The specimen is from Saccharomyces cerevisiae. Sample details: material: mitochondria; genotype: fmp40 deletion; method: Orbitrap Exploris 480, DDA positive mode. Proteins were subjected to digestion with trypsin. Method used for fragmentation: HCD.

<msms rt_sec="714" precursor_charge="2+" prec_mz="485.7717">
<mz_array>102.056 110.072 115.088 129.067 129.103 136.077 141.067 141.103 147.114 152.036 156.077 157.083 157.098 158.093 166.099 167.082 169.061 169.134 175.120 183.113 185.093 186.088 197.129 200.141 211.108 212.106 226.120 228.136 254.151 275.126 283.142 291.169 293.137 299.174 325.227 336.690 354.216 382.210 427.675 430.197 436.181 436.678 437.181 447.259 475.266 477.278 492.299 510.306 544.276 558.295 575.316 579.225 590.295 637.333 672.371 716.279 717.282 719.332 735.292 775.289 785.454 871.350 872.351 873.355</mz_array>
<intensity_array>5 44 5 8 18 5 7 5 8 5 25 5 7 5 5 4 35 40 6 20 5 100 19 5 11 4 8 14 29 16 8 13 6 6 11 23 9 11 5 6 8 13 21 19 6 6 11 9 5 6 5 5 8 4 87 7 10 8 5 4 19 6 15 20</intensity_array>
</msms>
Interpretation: GQLPQGVSGK
Confidence: almost certain, 99%
Also possible: none found
Mods: none; Monoisotopic mass: 969.5243 Da; Share of listed intensity explained: 41%; Cleavages seen: 6 of 9; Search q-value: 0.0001; Taxon: Saccharomyces cerevisiae; Stretches of unproven order: G1-Q2, G6-V7, S8-G9
Peak assignments: [(147.114, "y1"), (291.169, "y3"), (447.259, "y5"), (575.316, "y6"), (672.371, "y7"), (336.690, "y7 2+"), (785.454, "y8"), (186.088, "b2"), (299.174, "b3"), (129.103, "y1-H2O"), (558.295, "y6-NH3"), (169.061, "b2-NH3"), (158.093, "a2"), (283.142, "internal-PQG"), (382.210, "internal-PQGV")]